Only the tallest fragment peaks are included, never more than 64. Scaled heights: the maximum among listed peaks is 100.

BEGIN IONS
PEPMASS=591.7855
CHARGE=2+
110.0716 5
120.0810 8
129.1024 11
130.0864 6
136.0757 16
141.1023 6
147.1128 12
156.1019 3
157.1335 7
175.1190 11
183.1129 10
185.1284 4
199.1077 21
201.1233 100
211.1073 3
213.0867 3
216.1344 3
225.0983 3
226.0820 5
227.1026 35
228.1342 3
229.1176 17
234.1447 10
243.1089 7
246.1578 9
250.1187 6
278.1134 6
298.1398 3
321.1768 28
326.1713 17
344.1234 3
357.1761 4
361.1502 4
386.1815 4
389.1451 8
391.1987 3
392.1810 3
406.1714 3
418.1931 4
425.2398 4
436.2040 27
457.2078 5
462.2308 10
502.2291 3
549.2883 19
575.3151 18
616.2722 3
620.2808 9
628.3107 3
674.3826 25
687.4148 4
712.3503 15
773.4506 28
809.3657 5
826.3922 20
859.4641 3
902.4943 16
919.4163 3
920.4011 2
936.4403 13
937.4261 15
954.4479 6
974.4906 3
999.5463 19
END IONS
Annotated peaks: 147.1128 -> y1 +K | 234.1447 -> y2 +S | 321.1768 -> y3 +S | 436.2040 -> y4 +D | 549.2883 -> y5 +L | 712.3503 -> y6 +Y | 826.3922 -> y7 +N | 954.4479 -> y8 +Q | 229.1176 -> b2 +DL | 357.1761 -> b3 +Q | 129.1024 -> y1-H2O | 130.0864 -> y1-NH3 | 216.1344 -> y2-H2O | 418.1931 -> y4-H2O | 809.3657 -> y7-NH3 | 936.4403 -> y8-H2O | 937.4261 -> y8-NH3 | 211.1073 -> b2-H2O | 616.2722 -> b5-H2O | 201.1233 -> a2 | 243.1089 -> int. QN | 250.1187 -> int. NY-CO | 278.1134 -> int. NY | 391.1987 -> int. NYL | 392.1810 -> int. YLD | 406.1714 -> int. QNY | 136.0757 -> Y immonium
Call: DLQNYLDSSK
ID confidence: secure
Chemical formula: C50H79N13O20
Monoisotopic mass: 1181.5564 Da
Precursor mass error: +0.0 ppm
Matched intensity: 53%
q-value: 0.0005

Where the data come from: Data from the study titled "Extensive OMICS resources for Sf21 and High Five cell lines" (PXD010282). The study's record names Spodoptera frugiperda and Trichoplusia ni. Conditions of this sample: strain: Sf21; material: cells; extract: tryptic peptides, high pH reversed-phase prefractionated; method: MaxQuant Andromeda peak list, HCD FTMS. For digestion, trypsin was used. Processing: isotope clusters collapsed and converted to charge 1; other peaks left as measured.